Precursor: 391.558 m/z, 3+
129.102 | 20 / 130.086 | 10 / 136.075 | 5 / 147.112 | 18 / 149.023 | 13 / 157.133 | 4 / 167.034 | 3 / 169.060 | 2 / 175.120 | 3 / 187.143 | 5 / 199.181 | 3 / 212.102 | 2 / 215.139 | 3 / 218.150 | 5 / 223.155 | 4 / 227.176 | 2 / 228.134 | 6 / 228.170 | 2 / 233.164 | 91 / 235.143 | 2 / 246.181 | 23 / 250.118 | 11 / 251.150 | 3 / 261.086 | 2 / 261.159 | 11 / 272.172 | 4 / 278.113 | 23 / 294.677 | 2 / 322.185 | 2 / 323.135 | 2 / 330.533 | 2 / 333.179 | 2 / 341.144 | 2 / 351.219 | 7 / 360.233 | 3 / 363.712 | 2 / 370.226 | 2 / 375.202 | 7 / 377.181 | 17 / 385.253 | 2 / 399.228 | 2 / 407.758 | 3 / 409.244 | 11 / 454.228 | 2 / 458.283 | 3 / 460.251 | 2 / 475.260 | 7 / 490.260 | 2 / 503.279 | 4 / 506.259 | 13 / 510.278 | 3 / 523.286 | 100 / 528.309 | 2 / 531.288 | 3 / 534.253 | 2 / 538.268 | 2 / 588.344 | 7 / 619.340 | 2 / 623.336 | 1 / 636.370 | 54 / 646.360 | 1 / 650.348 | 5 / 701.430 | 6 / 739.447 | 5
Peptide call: EGATILLDGRK
Chance of being right: 90%
Intensity explained: 16% | Cleavages seen: 7 of 10 | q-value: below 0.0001 | Observed mass: 1171.652 Da
Assignments: 147.112 y1 | 360.233 y3 | 475.260 y4 | 588.344 y5 | 294.677 y5^2 | 701.430 y6 | 351.219 y6^2 | 407.758 y7^2 | 458.283 y8^2 | 129.102 y1-H2O | 130.086 y1-NH3 | 169.060 b2-H2O | 341.144 b4-H2O | 454.228 b5-H2O

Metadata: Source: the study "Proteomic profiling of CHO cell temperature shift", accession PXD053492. The analysed material came from Cricetulus griseus. Recorded for this sample: strain: CHO-K1 (monoclonal antibody producing); material: cells; medium: SFM-II; treatment: 37 °C (no shift). Cleavage enzyme: trypsin. The peptide ions were fragmented by HCD; the mass spectrometer was Orbitrap Eclipse.